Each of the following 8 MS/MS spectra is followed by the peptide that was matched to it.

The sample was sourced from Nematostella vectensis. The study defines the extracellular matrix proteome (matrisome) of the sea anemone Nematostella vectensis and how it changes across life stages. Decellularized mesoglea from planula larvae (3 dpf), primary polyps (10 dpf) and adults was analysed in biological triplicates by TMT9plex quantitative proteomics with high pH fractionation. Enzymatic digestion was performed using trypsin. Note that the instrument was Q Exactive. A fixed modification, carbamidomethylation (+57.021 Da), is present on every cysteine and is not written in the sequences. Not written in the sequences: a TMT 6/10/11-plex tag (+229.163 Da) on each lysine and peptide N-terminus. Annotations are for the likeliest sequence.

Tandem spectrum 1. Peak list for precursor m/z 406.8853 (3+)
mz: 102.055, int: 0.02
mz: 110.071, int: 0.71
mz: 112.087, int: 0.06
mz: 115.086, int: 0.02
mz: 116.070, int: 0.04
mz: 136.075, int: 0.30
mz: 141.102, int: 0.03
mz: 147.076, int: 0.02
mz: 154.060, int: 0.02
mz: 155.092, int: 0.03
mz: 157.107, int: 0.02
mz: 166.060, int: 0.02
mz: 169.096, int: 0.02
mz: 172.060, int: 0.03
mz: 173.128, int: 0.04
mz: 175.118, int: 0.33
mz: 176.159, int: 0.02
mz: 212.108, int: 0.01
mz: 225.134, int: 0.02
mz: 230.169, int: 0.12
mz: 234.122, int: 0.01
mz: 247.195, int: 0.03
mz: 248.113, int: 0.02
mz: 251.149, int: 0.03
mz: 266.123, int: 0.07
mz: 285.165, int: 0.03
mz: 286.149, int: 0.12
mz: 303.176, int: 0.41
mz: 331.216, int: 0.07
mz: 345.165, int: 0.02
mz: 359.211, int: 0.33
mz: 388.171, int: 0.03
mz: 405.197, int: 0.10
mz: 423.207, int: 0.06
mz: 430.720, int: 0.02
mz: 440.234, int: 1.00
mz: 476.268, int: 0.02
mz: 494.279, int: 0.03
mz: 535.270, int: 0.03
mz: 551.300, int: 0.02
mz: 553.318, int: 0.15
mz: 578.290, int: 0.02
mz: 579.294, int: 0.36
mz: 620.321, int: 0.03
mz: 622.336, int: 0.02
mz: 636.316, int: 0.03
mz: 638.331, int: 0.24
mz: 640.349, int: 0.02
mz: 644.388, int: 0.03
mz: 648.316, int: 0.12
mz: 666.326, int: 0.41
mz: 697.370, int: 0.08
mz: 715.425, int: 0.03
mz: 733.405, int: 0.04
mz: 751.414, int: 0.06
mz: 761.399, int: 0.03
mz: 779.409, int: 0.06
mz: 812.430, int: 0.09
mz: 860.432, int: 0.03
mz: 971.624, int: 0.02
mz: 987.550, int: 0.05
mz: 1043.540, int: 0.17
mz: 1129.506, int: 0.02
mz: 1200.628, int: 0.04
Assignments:
ion	m/z
y1 +R	175.118
y2 +Q	303.176
y3 +H	440.234
y4 +L	553.318
y5 +S	640.349
y6 +G	697.370
y7 +Y	860.432
y7^2	430.720
b1 +E	359.211
b3 +YG	579.294
b4 +S	666.326
b5 +L	779.409
y1-18	157.107
y2-18	285.165
y2-17	286.149
y3-17	423.207
y3-17^2	212.108
y5-18	622.336
b4-18	648.316
b5-18	761.399
a1	331.216
a2	494.279
a3	551.300
a4	638.331
a5	751.414
internal LH	251.149
internal HQ	266.123
immonium E	102.055
immonium H	110.071
immonium R-17	112.087
immonium Y	136.075
whole tag	230.169
Best hit: EYGSLHQR
ID confidence: 99%
Mods: only the fixed ones
Elemental formula: C50[13C]4H84N15[15N]O16
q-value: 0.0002
Protein's organism: Nematostella vectensis

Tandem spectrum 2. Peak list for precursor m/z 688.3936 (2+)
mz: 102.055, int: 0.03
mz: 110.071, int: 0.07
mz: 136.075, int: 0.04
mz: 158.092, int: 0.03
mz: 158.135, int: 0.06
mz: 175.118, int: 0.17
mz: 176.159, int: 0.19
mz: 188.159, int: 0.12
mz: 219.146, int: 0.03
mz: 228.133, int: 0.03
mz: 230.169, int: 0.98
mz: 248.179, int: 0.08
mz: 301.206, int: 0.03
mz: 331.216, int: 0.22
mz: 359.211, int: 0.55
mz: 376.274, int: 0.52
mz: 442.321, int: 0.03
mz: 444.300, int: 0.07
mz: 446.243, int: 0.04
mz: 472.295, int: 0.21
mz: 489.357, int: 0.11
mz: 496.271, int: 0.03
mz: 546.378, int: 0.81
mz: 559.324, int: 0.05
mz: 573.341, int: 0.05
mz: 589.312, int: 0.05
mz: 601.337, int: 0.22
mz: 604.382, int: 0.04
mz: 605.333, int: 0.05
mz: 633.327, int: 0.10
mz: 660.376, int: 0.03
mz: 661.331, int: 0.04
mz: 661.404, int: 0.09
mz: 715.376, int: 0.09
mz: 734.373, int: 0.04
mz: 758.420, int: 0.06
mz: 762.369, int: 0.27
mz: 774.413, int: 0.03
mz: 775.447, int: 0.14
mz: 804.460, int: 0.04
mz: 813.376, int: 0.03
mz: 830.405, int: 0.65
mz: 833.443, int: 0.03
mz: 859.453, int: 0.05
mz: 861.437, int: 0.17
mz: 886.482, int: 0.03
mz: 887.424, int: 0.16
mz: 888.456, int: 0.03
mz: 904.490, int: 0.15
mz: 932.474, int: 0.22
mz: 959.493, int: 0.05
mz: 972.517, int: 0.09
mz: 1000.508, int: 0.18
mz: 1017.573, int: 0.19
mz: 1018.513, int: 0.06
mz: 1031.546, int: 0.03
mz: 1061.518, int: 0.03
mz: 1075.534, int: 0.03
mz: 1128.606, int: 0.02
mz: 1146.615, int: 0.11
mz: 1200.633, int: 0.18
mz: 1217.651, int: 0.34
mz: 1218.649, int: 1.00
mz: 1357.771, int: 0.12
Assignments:
ion	m/z
y1 +K	376.274
y2 +I	489.357
y3 +G	546.378
y4 +D	661.404
y5 +N	775.447
y6 +E	904.490
y7 +L	1017.573
b1 +E	359.211
b2 +L	472.295
b3 +E	601.337
b4 +N	715.376
b5 +D	830.405
b6 +G	887.424
b7 +I	1000.508
y5-17	758.420
y6-18	886.482
b5-17	813.376
a1	331.216
a2	444.300
a3	573.341
a7	972.517
immonium E	102.055
whole tag	230.169
Best hit: ELENDGIK
ID confidence: 99%
Mods: only the fixed ones
Elemental formula: C54[13C]8H104N12[15N]2O20
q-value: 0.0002
Protein's organism: Nematostella vectensis

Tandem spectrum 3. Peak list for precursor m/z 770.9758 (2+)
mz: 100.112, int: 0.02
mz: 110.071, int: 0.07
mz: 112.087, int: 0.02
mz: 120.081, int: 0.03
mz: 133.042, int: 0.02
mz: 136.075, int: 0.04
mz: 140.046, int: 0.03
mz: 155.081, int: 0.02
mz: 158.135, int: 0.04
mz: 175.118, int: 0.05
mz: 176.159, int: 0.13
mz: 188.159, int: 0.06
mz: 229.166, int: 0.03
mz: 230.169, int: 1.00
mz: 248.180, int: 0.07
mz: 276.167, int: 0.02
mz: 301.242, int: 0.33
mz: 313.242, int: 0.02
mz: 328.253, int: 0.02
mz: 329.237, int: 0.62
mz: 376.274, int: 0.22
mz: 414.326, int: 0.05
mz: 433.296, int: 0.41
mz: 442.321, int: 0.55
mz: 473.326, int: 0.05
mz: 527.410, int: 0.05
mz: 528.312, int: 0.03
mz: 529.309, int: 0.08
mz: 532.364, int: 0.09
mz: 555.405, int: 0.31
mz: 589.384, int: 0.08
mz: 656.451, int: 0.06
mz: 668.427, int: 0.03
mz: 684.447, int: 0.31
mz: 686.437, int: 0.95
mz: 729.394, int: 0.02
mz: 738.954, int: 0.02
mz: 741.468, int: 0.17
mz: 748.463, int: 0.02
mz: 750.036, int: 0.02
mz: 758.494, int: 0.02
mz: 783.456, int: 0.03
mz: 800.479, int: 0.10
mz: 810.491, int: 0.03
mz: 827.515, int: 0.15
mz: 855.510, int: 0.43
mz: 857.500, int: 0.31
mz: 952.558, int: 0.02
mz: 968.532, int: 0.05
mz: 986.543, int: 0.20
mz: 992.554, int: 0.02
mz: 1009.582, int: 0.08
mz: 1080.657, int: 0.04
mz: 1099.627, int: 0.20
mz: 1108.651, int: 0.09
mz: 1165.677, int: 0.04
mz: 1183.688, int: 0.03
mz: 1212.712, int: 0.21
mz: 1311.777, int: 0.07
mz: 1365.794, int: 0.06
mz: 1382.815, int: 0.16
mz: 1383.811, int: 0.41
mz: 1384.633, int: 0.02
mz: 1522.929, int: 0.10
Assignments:
ion	m/z
y1 +K	376.274
y2 +G	433.296
y3 +V	532.364
y4 +G	589.384
y5 +P	686.437
y6 +N	800.479
y7 +G	857.500
y8 +E	986.543
y9 +L	1099.627
y10 +L	1212.712
b1 +V	329.237
b2 +L	442.321
b3 +L	555.405
b4 +E	684.447
b5 +G	741.468
b6 +N	855.510
b7 +P	952.558
b8 +G	1009.582
b9 +V	1108.651
b10 +G	1165.677
y6-17	783.456
y8-18	968.532
b8-17	992.554
a1	301.242
a2	414.326
a3	527.410
a4	656.451
a6	827.515
a9	1080.657
internal PG	155.081
whole tag	230.169
Best hit: VLLEGNPGVGK
ID confidence: 99%
Mods: only the fixed ones
Elemental formula: C64[13C]8H123N15[15N]2O19
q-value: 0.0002

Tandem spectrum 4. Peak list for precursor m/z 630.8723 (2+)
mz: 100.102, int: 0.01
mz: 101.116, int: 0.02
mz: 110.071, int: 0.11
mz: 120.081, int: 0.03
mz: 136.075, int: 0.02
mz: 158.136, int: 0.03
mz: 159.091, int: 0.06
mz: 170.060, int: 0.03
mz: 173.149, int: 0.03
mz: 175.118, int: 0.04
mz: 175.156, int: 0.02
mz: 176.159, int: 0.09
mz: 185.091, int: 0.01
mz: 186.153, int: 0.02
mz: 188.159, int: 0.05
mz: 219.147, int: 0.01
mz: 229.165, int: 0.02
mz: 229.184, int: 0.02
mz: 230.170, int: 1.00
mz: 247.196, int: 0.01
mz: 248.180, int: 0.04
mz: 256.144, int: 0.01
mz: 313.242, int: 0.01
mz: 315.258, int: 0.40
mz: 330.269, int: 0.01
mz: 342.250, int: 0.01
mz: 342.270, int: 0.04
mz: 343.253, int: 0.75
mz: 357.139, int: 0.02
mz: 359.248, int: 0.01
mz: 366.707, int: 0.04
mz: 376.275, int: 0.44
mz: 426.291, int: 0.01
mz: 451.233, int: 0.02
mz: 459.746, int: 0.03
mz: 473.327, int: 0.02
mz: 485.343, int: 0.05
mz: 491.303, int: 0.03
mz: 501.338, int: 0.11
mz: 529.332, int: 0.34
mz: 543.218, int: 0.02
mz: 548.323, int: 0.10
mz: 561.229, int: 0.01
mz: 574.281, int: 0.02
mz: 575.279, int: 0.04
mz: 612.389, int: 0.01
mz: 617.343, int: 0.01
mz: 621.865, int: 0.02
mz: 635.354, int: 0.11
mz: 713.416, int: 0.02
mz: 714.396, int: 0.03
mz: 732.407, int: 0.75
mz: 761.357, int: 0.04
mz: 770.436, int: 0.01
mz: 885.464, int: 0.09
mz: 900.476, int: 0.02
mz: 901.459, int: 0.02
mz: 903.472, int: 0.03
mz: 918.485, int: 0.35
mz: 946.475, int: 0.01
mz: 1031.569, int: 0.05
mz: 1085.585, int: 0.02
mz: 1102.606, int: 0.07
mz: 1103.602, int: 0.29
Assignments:
ion	m/z
y1 +K	376.275
y2 +D	491.303
y3 +G	548.323
y4 +S	635.354
y5 +P	732.407
y5^2	366.707
y6 +W	918.485
y6^2	459.746
b1 +I	343.253
b2 +W	529.332
b4 +PS	713.416
b5 +G	770.436
b6 +D	885.464
y1-17	359.248
y4-18	617.343
y5-18	714.396
y6-18	900.476
y6-17	901.459
y6-17^2	451.233
a1	315.258
a2	501.338
precursor-18^2	621.865
internal PS	185.091
internal PSGD	357.139
immonium W	159.091
whole tag	230.170
Best hit: IWPSGDK
ID confidence: 99%
Mods: only the fixed ones
Elemental formula: C53[13C]8H95N11[15N]2O15
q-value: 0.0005
Protein's organism: Nematostella vectensis

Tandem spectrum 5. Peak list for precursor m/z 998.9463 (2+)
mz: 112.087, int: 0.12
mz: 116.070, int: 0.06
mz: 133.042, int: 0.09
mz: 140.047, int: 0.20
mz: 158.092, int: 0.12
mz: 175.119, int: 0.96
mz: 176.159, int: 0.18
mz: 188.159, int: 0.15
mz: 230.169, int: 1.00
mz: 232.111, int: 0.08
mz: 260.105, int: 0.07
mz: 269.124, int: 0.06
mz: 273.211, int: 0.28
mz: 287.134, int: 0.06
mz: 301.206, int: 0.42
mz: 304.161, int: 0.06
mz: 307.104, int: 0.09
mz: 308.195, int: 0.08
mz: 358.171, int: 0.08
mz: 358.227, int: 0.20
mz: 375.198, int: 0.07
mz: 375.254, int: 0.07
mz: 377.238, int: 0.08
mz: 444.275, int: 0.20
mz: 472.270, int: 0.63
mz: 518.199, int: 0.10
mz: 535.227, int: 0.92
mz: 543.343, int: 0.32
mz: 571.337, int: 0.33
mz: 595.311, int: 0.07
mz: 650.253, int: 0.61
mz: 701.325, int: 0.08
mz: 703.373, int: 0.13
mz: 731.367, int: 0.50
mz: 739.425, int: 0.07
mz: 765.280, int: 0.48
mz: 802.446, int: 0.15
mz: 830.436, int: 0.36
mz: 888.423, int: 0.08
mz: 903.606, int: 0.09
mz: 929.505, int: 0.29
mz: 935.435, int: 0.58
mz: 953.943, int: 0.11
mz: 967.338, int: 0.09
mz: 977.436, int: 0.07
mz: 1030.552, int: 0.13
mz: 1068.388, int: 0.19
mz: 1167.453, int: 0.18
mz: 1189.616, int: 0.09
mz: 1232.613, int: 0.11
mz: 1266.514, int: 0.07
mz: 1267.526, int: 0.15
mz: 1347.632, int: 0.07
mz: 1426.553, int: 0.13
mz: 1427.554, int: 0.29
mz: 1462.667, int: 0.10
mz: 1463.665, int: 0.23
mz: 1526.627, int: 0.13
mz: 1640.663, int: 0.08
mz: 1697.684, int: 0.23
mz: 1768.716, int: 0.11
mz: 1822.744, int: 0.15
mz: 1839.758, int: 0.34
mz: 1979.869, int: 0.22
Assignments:
ion	m/z
y1 +R	175.119
y2 +E	304.161
y3 +A	375.198
y4 +C	535.227
y5 +D	650.253
y6 +D	765.280
y8 +SD	967.338
y9 +T	1068.388
y10 +V	1167.453
y11 +V	1266.514
y12 +C	1426.553
b1 +A	301.206
b2 +G	358.227
b3 +N	472.270
b4 +V	571.337
b5 +C	731.367
b6 +V	830.436
b7 +V	929.505
b8 +T	1030.552
b10 +SD	1232.613
b11 +D	1347.632
b12 +D	1462.667
y1-17	158.092
y2-17	287.134
y3-17	358.171
y4-17	518.199
a1	273.211
a3	444.275
a4	543.343
a5	703.373
a6	802.446
internal VC-28	232.111
internal VC	260.105
immonium R-17	112.087
immonium C(cam)	133.042
whole tag	230.169
Best hit: AGNVCVVTSDDDCAER
ID confidence: 99%
Mods: only the fixed ones
Elemental formula: C75[13C]4H130N23[15N]O32S2
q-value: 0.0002
Protein's organism: Nematostella vectensis

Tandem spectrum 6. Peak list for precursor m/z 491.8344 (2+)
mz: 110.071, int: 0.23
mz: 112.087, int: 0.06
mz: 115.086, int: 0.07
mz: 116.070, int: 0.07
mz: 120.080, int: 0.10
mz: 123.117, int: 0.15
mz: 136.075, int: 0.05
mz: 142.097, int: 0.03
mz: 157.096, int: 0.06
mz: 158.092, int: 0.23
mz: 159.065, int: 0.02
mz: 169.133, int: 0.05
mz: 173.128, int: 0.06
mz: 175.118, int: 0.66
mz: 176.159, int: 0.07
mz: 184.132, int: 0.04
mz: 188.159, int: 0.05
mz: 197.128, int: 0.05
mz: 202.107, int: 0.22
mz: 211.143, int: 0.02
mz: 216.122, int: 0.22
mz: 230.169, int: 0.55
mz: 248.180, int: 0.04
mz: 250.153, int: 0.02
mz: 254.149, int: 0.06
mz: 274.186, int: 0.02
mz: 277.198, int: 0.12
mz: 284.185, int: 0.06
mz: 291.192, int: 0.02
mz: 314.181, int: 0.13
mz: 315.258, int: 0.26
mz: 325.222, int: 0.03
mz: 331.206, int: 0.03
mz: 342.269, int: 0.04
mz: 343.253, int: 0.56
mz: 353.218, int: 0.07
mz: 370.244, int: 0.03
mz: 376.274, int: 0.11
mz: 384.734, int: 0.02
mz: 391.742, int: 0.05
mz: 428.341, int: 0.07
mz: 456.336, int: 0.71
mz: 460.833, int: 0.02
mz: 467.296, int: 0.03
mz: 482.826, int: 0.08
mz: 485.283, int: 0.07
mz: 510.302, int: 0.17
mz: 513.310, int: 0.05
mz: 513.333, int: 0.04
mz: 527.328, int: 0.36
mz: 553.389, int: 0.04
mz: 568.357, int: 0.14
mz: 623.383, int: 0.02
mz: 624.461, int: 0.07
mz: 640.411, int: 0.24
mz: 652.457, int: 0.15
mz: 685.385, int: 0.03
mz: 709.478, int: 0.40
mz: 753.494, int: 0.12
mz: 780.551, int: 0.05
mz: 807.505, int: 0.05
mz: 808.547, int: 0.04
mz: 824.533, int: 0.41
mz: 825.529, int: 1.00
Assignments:
ion	m/z
y1 +R	175.118
y2 +V	274.186
y3 +G	331.206
y5 +PV	527.328
y6 +I	640.411
b1 +I	343.253
b2 +I	456.336
b3 +P	553.389
b4 +V	652.457
b5 +G	709.478
b6 +V	808.547
y1-17	158.092
y3-17	314.181
y5-17	510.302
y6-17	623.383
a1	315.258
a2	428.341
a4	624.461
a6	780.551
precursor-18^2	482.826
internal VG	157.096
internal PV-28	169.133
internal PV	197.128
internal IP	211.143
internal PVG	254.149
internal PVGV	353.218
immonium R-17	112.087
whole tag	230.169
Best hit: IIPVGVR
ID confidence: 99%
Mods: only the fixed ones
Elemental formula: C43[13C]4H84N11[15N]O10
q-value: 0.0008
Protein's organism: Nematostella vectensis

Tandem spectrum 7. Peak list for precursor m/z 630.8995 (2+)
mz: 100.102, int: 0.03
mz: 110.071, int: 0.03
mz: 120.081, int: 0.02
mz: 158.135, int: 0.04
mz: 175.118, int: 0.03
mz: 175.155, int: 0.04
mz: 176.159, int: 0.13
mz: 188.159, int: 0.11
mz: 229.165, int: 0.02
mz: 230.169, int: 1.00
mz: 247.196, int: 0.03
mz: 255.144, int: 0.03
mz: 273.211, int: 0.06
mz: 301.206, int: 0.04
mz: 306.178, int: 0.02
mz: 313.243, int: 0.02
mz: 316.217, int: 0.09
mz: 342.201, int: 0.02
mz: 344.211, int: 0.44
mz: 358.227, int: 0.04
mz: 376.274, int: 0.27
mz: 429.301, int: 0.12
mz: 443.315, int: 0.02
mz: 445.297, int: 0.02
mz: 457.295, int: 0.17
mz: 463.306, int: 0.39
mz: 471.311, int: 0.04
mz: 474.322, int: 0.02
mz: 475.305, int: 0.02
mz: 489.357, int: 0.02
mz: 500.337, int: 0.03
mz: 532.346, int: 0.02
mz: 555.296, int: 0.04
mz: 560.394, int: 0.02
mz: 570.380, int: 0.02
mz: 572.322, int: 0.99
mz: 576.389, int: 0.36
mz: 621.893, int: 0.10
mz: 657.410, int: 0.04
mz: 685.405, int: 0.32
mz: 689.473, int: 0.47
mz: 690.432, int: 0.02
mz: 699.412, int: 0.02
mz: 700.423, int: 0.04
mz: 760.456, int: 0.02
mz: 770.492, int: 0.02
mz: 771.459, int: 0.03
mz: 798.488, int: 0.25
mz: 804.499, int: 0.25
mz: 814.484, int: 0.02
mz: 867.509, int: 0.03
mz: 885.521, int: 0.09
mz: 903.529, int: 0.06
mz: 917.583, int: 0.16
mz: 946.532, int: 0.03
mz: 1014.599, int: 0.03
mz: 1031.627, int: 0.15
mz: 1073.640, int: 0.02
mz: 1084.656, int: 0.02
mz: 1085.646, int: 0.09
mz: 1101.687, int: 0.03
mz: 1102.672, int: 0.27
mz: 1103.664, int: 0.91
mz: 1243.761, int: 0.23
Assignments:
ion	m/z
y1 +K	376.274
y2 +S	463.306
y3 +L	576.389
y4 +I	689.473
y5 +D	804.499
y6 +L	917.583
b1 +N	344.211
b2 +L	457.295
b3 +D	572.322
b4 +I	685.405
b5 +L	798.488
b6 +S	885.521
y2-18	445.297
b3-17	555.296
b6-18	867.509
a1	316.217
a2	429.301
a4	657.410
a5	770.492
precursor-18^2	621.893
internal LDI	342.201
whole tag	230.169
Best hit: NLDILSK
ID confidence: 99%
Mods: only the fixed ones
Elemental formula: C51[13C]8H103N11[15N]2O16
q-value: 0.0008
Protein's organism: Nematostella vectensis

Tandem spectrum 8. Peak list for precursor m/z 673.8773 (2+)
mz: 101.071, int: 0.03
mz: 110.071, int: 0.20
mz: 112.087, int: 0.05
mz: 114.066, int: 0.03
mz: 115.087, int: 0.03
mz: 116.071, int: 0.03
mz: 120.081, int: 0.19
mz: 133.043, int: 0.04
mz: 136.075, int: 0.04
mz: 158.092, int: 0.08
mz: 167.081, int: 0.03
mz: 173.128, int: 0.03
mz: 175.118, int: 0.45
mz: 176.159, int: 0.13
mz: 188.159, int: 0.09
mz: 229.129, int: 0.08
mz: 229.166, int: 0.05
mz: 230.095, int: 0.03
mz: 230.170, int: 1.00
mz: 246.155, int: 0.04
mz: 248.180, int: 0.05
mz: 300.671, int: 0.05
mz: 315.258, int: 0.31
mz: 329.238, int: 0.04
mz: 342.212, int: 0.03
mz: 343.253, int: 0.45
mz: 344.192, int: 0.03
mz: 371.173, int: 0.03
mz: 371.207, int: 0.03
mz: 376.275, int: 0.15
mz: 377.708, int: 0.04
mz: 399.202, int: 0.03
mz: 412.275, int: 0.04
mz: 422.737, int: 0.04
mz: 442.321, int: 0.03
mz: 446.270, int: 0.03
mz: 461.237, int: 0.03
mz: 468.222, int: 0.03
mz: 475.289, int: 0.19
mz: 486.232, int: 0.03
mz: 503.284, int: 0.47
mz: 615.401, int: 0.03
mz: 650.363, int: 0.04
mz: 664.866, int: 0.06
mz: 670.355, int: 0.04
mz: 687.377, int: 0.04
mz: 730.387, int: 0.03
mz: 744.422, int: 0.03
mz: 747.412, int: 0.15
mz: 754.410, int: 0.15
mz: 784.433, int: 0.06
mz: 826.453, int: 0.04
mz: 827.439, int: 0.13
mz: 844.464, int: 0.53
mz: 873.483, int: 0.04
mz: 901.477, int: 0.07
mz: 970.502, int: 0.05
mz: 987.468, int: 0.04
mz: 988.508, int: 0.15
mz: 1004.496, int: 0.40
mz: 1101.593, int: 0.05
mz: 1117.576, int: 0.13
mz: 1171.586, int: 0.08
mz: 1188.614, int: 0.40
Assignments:
ion	m/z
y1 +R	175.118
y2 +A	246.155
y4 +SL	446.270
y6 +GF	650.363
y7 +P	747.412
y8 +P	844.464
y8^2	422.737
y9 +C	1004.496
b1 +L	343.253
b2 +C	503.284
b5 +PPG	754.410
b6 +F	901.477
b7 +S	988.508
b8 +L	1101.593
y1-17	158.092
y2-17	229.129
y3-17	342.212
y7-17	730.387
y8-18	826.453
y8-17	827.439
y9-17	987.468
b7-18	970.502
a1	315.258
a2	475.289
a6	873.483
precursor-18^2	664.866
internal PPGF	399.202
internal PPGFS	486.232
immonium R-17	112.087
immonium F	120.081
immonium C(cam)	133.043
whole tag	230.170
Best hit: LCPPGFSLAR
ID confidence: 99%
Mods: only the fixed ones
Elemental formula: C58[13C]4H100N15[15N]O15S
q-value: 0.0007
Protein's organism: Nematostella vectensis